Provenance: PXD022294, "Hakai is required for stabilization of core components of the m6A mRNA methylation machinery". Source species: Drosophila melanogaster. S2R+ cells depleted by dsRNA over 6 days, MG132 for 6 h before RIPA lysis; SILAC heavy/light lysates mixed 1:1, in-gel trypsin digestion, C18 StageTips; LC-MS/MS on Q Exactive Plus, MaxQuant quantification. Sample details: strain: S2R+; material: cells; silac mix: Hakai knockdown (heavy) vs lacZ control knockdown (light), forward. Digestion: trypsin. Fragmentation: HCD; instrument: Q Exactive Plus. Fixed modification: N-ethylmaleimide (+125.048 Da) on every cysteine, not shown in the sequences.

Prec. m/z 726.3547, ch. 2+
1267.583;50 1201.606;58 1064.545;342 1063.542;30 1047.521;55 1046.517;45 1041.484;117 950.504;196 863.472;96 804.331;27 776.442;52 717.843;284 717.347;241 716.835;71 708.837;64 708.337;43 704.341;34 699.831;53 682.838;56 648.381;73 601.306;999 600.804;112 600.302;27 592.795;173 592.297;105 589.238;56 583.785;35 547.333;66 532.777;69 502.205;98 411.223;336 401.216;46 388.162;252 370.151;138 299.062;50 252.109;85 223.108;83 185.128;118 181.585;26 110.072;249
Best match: SYHNSSQTK[Label:13C(6)15N(2)]PER[Label:13C(6)15N(4)]
Conf.: 0.99
Formula: C47[13C]12H92N14[15N]6O22; Matched intensity: 88%; Cleavages seen: 10 of 11; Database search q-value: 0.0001; Species: Drosophila melanogaster; Neutral mass: 1450.695 Da; Order taken from the database: P10-E11
Interpreted peaks: 185.128 is y1+, 411.223 is y3+, 547.333 is y4+, 648.381 is y5+, 776.442 is y6+, 863.472 is y7+, 950.504 is y8+, 1064.545 is y9+, 532.777 is y9++, 1201.606 is y10+, 601.306 is y10++, 682.838 is y11++, 388.162 is b3+, 502.205 is b4+, 589.238 is b5+, 804.331 is b7+, 1041.484 is b9+, 1267.583 is b11+, 1047.521 is y9-NH3+, 592.297 is y10-H2O++, 592.795 is y10-NH3++, 370.151 is b3-H2O+, 223.108 is a2+, 717.347 is prec-H2O++, 717.843 is prec-NH3++, 252.109 is int. HN, 110.072 is imm(H)